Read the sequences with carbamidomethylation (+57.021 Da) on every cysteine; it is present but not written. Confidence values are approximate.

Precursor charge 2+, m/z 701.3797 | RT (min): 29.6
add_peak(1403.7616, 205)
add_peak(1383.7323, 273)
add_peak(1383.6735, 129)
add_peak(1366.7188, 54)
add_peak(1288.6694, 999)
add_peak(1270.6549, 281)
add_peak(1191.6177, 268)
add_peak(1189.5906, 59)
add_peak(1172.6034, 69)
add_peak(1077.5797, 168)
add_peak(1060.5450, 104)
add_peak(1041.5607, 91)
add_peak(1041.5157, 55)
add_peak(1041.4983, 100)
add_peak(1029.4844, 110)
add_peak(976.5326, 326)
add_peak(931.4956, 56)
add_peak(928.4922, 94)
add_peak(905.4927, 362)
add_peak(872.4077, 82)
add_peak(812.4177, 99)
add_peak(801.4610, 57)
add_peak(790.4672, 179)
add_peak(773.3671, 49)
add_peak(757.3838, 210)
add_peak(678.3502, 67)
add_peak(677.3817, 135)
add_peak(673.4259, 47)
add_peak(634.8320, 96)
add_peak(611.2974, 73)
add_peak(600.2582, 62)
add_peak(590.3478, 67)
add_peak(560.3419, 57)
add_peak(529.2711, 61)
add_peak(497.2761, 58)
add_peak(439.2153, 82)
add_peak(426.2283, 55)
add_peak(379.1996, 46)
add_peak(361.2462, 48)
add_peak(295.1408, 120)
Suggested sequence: LPNTADLSTQLTK [0.99]
Modified residues: none | Formula: C60H104N16O22 | Calculated mass: 1400.7511 Da | Precursor mass error: -4.5 ppm | Protein: Inosine-5'-monophosphate dehydrogenase (guaB, P0ADG8) | Protein positions: 24-36 | Organism: Escherichia coli | Peptide ends: one end was not made by the enzyme
Assigned peaks: 1288.6694 [y12] | 905.4927 [y8] | 976.5326 [y9] | 1270.6549 [y12-H2O] | 1191.6177 [y11] | 790.4672 [y7] | 1077.5797 [y10] | 677.3817 [y6] | 1060.5450 [y10-NH3] | 812.4177 [b8] | 590.3478 [y5] | 497.2761 [b5] | 1041.5157 [b10] | 426.2283 [b4] | 361.2462 [y3]

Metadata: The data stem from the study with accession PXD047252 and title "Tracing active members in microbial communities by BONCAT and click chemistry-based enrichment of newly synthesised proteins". Species listed for the study: Saccharomyces cerevisiae and Escherichia coli str. K-12 substr. W3110. Proteolysis: trypsin. The instrument in this experiment was Bruker Daltonics timsTOF series.